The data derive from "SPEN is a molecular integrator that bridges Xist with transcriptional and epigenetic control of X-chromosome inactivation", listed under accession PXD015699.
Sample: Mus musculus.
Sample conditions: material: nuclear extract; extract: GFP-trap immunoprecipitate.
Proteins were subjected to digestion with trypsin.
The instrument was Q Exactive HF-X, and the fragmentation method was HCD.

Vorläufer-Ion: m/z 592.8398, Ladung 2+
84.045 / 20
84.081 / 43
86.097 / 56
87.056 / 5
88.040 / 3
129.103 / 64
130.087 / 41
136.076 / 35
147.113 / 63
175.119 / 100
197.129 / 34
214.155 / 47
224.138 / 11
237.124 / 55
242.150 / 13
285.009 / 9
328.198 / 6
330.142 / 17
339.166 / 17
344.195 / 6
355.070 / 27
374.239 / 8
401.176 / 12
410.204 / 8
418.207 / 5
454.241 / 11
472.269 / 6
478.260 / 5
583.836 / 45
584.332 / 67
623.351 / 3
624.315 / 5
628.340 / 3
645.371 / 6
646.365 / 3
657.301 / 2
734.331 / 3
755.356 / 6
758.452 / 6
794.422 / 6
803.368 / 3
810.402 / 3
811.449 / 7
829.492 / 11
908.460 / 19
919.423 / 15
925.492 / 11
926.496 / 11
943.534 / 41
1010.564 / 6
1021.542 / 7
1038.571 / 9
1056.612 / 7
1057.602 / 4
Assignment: QLNAIRDNIK
Match confidence: very high
Calculated monoisotopic mass: 1183.6673 Da
Error: -1.9 ppm
Explained intensity: 65%
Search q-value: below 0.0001
Precursor neutral mass: 1183.665 Da
Order taken from the database: R6-D7
Ion assignments:
mz,ion
147.113,y1 +K
374.239,y3 +NI
645.371,y5 +RD
758.452,y6 +I
829.492,y7 +A
943.534,y8 +N
472.269,y8(2+)
1056.612,y9 +L
242.150,b2 +QL
811.449,b7
925.492,b8 +N
1038.571,b9 +I
129.103,y1-H2O
130.087,y1-NH3
628.340,y5-NH3
926.496,y8-NH3
224.138,b2-H2O
339.166,b3-NH3
410.204,b4-NH3
794.422,b7-NH3
908.460,b8-NH3
454.241,b8-H2O(2+)
1021.542,b9-NH3
214.155,a2
328.198,a3
583.836,precursor-H2O(2+)
584.332,precursor-NH3(2+)
84.045,immonium Q-NH3
84.081,immonium K-NH3
86.097,immonium L/I
87.056,immonium N
88.040,immonium D